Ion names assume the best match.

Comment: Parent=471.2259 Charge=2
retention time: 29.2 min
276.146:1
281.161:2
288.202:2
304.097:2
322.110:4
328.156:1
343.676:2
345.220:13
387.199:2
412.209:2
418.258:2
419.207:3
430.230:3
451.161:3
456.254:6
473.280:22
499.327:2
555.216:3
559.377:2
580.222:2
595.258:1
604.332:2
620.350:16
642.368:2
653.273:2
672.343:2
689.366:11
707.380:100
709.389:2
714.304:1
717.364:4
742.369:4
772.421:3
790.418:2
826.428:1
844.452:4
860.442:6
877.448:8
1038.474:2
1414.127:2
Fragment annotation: 288.202 y2+, 345.220 y3+, 473.280 y4+, 620.350 y5+, 707.380 y6+, 322.110 b3+, 456.254 y4-NH3+, 689.366 y6-H2O+, 790.418 y7-CH4SO+, 304.097 b3-H2O+, 451.161 b4-H2O+
Peptide: SM[Oxidation]SFQGIR
Probability: 0.99
Modifications: oxidation on M2
Formula: C39H64N12O13S
Share of listed intensity explained: 71%
Backbone bonds with an ion: 5 of 7
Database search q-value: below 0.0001
Source protein: Desmoplakin (DSP, P15924)
Species: Homo sapiens
Residues whose order the peaks leave open: S1-M2, I7-R8

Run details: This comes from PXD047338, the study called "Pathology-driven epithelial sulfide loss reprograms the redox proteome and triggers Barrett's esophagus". The sample comes from Homo sapiens. The sample: material: esophageal biopsy. Protease used: trypsin. Data were collected on timsTOF Pro 2.